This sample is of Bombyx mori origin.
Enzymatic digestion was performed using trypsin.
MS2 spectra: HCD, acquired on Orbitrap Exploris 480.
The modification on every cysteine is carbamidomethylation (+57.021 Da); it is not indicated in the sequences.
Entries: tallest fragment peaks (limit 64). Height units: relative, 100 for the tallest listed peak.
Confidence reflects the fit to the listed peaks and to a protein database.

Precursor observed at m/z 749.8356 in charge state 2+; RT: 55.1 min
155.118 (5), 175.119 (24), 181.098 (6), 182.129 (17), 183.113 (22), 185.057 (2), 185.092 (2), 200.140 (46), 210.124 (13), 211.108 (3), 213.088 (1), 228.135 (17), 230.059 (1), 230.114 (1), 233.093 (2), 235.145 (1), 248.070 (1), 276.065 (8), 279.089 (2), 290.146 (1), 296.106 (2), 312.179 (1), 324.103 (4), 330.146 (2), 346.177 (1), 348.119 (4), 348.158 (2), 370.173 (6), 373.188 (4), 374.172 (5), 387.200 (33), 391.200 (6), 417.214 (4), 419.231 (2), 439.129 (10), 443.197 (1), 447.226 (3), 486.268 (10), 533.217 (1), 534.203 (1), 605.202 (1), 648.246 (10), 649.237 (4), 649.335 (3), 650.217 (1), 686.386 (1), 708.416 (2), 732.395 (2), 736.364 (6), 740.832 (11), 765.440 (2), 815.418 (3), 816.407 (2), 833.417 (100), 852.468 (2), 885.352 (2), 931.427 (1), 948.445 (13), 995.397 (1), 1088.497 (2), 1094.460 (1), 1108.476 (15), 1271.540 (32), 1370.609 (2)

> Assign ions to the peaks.
175.119 is y1 +R; 290.146 is y2 +D; 387.200 is y3 +P; 486.268 is y4 +V; 649.335 is y5 +Y; 736.364 is y6 +S; 833.417 is y7 +P; 417.214 is y7^2; 948.445 is y8 +D; 1108.476 is y9 +C; 1271.540 is y10 +Y; 1370.609 is y11 +V; 228.135 is b2 +QV; 391.200 is b3 +Y; 370.173 is y3-NH3; 210.124 is b2-H2O; 211.108 is b2-NH3; 373.188 is b3-H2O; 374.172 is b3-NH3; 533.217 is b4-H2O; 534.203 is b4-NH3; 648.246 is b5-H2O; 995.397 is b8-H2O; 1094.460 is b9-H2O; 200.140 is a2; 740.832 is precursor-H2O^2; 185.092 is internal PS; 213.088 is internal DP; 248.070 is internal CD-CO; 276.065 is internal CD; 296.106 is internal YC-CO; 324.103 is internal YC; 330.146 is internal PSY-H2O; 348.158 is internal PSY; 439.129 is internal YCD; 447.226 is internal PSYV

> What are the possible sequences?
* QVYCDPSYVPDR - 99%

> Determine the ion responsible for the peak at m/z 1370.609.
You are looking at y11 at m/z 1370.609, which corresponds to the last 11 residues (VYCDPSYVPDR), charge 1+.

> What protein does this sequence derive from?
Rab GDP dissociation inhibitor (101738804, A0A8R2ANU0), residues 279 to 290.